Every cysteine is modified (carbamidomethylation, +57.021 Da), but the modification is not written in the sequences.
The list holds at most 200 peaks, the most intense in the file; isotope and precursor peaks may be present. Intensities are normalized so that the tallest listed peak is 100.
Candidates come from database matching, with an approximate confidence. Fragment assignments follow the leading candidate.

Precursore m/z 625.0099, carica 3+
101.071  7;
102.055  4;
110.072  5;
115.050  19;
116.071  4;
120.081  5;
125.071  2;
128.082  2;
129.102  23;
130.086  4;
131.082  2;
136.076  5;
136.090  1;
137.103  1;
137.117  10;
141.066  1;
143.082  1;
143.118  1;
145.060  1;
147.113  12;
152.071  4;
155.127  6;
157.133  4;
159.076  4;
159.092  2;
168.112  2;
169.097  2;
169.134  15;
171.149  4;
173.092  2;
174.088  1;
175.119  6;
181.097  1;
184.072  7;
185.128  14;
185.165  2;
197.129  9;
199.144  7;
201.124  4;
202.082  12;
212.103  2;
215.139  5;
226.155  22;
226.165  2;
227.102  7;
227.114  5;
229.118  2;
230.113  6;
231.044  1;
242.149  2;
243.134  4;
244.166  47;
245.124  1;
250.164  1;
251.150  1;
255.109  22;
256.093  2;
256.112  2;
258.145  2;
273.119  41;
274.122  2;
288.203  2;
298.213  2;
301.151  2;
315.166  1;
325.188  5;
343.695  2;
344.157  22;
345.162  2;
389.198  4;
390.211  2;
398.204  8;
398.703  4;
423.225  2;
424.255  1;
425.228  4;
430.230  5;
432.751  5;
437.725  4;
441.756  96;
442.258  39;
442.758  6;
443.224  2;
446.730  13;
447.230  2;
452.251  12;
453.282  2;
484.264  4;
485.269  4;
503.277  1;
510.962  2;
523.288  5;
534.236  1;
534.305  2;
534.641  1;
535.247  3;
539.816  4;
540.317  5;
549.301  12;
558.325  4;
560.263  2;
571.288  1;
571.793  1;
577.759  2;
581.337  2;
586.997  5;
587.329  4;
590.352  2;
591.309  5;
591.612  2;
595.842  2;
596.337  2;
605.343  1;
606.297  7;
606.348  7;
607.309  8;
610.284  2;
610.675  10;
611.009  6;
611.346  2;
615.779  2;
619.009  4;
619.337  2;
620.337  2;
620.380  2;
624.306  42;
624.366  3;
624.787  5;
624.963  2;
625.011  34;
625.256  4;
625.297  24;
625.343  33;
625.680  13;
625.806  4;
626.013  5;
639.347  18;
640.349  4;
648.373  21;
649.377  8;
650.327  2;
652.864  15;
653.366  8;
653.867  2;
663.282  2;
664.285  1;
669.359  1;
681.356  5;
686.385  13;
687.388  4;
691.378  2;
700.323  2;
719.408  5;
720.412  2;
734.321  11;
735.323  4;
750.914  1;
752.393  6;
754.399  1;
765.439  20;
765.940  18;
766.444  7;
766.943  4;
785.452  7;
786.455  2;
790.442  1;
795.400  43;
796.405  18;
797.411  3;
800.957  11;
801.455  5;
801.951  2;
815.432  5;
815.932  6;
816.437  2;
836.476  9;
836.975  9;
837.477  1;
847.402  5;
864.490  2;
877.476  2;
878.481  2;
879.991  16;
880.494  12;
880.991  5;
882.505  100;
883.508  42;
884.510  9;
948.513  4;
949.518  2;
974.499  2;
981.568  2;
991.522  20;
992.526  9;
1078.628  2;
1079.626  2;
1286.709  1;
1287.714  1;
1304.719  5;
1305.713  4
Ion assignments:
m/z 147.11: y1
m/z 244.17: y2
m/z 430.23: y4
m/z 558.33: y5
m/z 686.39: y6
m/z 343.70: y6++
m/z 785.45: y7
m/z 882.51: y8
m/z 441.76: y8++
m/z 981.57: y9
m/z 1078.63: y10
m/z 539.82: y10++
m/z 1304.72: y12
m/z 652.86: y12++
m/z 765.44: y14++
m/z 800.96: y15++
m/z 534.31: y15+++
m/z 836.48: y16++
m/z 879.99: y17++
m/z 587.00: y17+++
m/z 115.05: b1
m/z 202.08: b2
m/z 273.12: b3
m/z 344.16: b4
m/z 795.40: b8
m/z 398.20: b8++
m/z 446.73: b9++
m/z 991.52: b10
m/z 750.91: b15++
m/z 815.43: b16++
m/z 129.10: y1-H2O
m/z 130.09: y1-NH3
m/z 226.16: y2-H2O
m/z 540.32: y5-H2O
m/z 669.36: y6-NH3
m/z 864.49: y8-H2O
m/z 432.75: y8-H2O++
m/z 1286.71: y12-H2O
m/z 184.07: b2-H2O
m/z 255.11: b3-H2O
m/z 389.20: b8-H2O++
m/z 437.73: b9-H2O++
m/z 974.50: b10-NH3
m/z 174.09: a2
m/z 245.12: a3
m/z 619.01: precursor-H2O+++
m/z 625.01: precursor+++
m/z 131.08: int SA-CO
m/z 141.07: int SA-H2O
m/z 143.08: int AA
m/z 159.08: int SA
m/z 169.10: int AP
m/z 169.13: int PV-CO
m/z 197.13: int PV
m/z 212.10: int SAA-H2O
m/z 227.10: int PE
m/z 230.11: int SAA
m/z 315.17: int KGE
m/z 325.19: int PVQ
m/z 423.23: int PEPV
m/z 424.26: int VPVQ
m/z 443.22: int QKGE
m/z 452.25: int PKPE
m/z 453.28: int PVQK
m/z 549.30: int PKPEP
m/z 639.35: int PVQKGE
m/z 648.37: int PKPEPV
m/z 101.07: imm(Q)
m/z 102.06: imm(E)
m/z 256.11: b3-H2O 13C
m/z 274.12: b3 13C
m/z 345.16: b4 13C
m/z 398.70: b8++ 13C
m/z 442.26: y8++ 13C
m/z 442.76: y8++ 13C2
m/z 447.23: b9++ 13C
m/z 534.64: y15+++ 13C
m/z 587.33: y17+++ 13C
m/z 625.34: precursor+++ 13C
m/z 625.68: precursor+++ 13C2
m/z 626.01: precursor+++ 13C3
m/z 640.35: int PVQKGE 13C
m/z 649.38: int PKPEPV 13C
m/z 653.37: y12++ 13C
m/z 653.87: y12++ 13C2
m/z 687.39: y6 13C
m/z 765.94: y14++ 13C
m/z 766.44: y14++ 13C2
m/z 766.94: y14++ 13C3
m/z 786.46: y7 13C
m/z 796.41: b8 13C
m/z 797.41: b8 13C2
m/z 801.46: y15++ 13C
m/z 801.95: y15++ 13C2
m/z 815.93: b16++ 13C
m/z 816.44: b16++ 13C2
m/z 836.98: y16++ 13C
m/z 837.48: y16++ 13C2
m/z 880.49: y17++ 13C
m/z 880.99: y17++ 13C2
m/z 883.51: y8 13C
m/z 884.51: y8 13C2
m/z 992.53: b10 13C
m/z 1079.63: y10 13C
m/z 1287.71: y12-H2O 13C
m/z 1305.71: y12 13C
Proposed peptides: {"(carb)-ASAAPKPEPVPVQKGEPK": "99%"}
Formula: C83H137N23O26 | Precursor mass error: -1.4 ppm | Explained intensity: 75% | Cleavages seen: 15 of 17 | Protein match: PDZ and LIM domain protein 5 (PDLIM5, Q96HC4) | Location: 84-101 | Organism: Homo sapiens | Order taken from the database: P5-K6, P7-E8

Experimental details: In terms of species, the sample is from Homo sapiens. Recorded for this sample: material: cells; strain: 143B.TK- and its rho0 derivative (mixed); method: SILAC labelling, Q Exactive; silac mix: rho0 cells versus parental 143B.TK- cells. enzyme=trypsin. Fragmentation used: HCD.